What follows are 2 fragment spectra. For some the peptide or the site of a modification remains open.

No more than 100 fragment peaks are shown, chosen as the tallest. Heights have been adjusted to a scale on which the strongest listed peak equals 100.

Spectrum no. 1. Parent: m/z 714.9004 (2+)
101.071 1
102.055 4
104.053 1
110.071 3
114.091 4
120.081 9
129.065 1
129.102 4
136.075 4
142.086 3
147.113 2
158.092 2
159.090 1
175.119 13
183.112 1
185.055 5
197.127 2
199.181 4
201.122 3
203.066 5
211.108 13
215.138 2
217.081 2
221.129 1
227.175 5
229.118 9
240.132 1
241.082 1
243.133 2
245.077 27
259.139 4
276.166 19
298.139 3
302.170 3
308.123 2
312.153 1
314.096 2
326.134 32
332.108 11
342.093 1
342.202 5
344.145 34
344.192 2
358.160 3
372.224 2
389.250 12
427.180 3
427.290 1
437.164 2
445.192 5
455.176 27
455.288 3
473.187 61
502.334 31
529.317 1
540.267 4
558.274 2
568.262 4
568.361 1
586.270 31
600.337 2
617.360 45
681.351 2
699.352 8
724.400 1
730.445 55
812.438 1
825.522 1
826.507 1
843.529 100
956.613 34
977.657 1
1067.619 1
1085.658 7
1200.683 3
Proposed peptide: (fo)-LSDEILIDILTR [80%]; LS(fo)DEILIDILTR [5%]
The peaks do not settle the modification site.
Protein's organism: Mus musculus
Fragment assignments (best match):
102.055 → E immonium
114.091 → a1
142.086 → b1
158.092 → y1-NH3
175.119 → y1
185.055 → int. SD-H2O
197.127 → int. LT-H2O
199.181 → int. IL-CO
201.122 → a2
203.066 → int. SD
211.108 → b2-H2O
215.138 → int. LT
217.081 → int. DE-CO
227.175 → int. IL
229.118 → b2
243.133 → int. EI
245.077 → int. DE
259.139 → y2-NH3
276.166 → y2
314.096 → int. SDE-H2O
326.134 → b3-H2O
332.108 → int. SDE
342.202 → int. LID
344.145 → b3
358.160 → int. DEI
372.224 → y3-NH3
389.250 → y3
445.192 → a4
455.176 → b4-H2O
455.288 → int. ILID
473.187 → b4
502.334 → y4
558.274 → a5
568.262 → b5-H2O
586.270 → b5
600.337 → y5-NH3
617.360 → y5
681.351 → b6-H2O
699.352 → b6
730.445 → y6
812.438 → b7
825.522 → y7-H2O
826.507 → y7-NH3
843.529 → y7
956.613 → y8
1085.658 → y9
1200.683 → y10

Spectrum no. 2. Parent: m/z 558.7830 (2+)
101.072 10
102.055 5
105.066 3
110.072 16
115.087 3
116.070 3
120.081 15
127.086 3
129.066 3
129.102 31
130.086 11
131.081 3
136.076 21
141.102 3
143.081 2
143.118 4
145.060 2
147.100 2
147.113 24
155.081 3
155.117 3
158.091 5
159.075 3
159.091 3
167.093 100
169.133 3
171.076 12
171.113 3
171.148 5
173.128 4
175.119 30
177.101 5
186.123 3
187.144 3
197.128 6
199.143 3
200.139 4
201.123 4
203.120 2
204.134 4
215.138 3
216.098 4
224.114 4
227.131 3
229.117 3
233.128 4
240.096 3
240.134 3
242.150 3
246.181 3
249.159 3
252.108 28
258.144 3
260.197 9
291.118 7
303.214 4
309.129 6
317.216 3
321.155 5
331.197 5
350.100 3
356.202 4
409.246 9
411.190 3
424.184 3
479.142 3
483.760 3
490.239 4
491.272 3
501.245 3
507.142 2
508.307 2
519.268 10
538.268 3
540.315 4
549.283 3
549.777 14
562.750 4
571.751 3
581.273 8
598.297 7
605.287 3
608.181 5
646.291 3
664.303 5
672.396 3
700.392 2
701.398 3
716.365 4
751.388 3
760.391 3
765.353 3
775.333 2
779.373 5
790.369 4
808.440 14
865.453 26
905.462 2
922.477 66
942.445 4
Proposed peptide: H(cam)GGPLPYYR [75%]; (cam)-HGGPLPYYR [15%]
The peaks do not settle the modification site.
Fragment assignments (best match):
110.072 → H immonium
127.086 → int. GP-CO
136.076 → Y immonium
155.081 → int. GP
158.091 → y1-NH3
167.093 → a1
175.119 → y1
224.114 → a2
252.108 → b2
291.118 → b3-H2O
309.129 → b3
321.155 → y2-NH3
424.184 → int. PYY
491.272 → a5
501.245 → y3
519.268 → b5
549.777 → precursor-H2O(2+)
581.273 → y4-NH3
598.297 → y4
751.388 → a7
779.373 → b7
808.440 → y6
865.453 → y7
922.477 → y8
942.445 → b8

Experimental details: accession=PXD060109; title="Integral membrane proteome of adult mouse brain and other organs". Species: Mus musculus. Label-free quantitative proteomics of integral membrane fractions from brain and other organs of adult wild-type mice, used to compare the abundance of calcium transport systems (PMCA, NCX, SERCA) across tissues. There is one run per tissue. Digested with trypsin.